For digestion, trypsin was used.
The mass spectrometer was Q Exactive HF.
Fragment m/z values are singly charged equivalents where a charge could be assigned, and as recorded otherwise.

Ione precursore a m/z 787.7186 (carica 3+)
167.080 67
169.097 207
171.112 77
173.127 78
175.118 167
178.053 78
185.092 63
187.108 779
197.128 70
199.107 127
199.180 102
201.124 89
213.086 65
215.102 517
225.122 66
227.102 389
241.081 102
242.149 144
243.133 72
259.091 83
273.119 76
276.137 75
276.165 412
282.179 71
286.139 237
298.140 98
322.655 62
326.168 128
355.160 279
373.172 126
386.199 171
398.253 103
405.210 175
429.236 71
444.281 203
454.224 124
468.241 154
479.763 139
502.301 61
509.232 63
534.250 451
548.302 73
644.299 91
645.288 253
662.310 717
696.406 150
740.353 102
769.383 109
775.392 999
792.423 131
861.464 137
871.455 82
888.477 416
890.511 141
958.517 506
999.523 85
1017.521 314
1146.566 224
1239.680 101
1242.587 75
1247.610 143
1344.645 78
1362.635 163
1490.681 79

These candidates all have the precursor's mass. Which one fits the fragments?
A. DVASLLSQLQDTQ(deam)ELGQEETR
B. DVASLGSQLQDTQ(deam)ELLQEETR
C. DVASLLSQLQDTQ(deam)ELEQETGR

Final answer: B, DVASLGSQLQDTQ(deam)ELLQEETR.

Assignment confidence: 0.99
Peak labels: 775.392 [y6]; 187.108 [a2]; 662.310 [y5]; 215.102 [b2]; 534.250 [y4]; 888.477 [y7]; 276.165 [y2]; 1017.521 [y8]; 355.160 [b4-H2O]; 645.288 [y5-NH3]; 286.139 [b3]; 1146.566 [y9]; 405.210 [y3]; 175.118 [y1]; 1362.635 [y11]; 468.241 [b5-H2O]; 242.149 [int(QL)]; 1247.610 [y10]; 373.172 [b4]; 241.081 [int(Q(deam)E-H2O)]; 740.353 [b8-H2O]; 644.299 [y5-H2O]; 201.124 [int(SL)]; 999.523 [b10]; 259.091 [int(Q(deam)E)]; 871.455 [b9]; 1490.681 [y12]; 173.127 [int(SL-CO)]; 1344.645 [b13]; 171.112 [int(VA)]; 273.119 [int(GSQ)]; 243.133 [int(EL)]; 225.122 [int(EL-H2O)]; 322.655 [y5-H2O^2]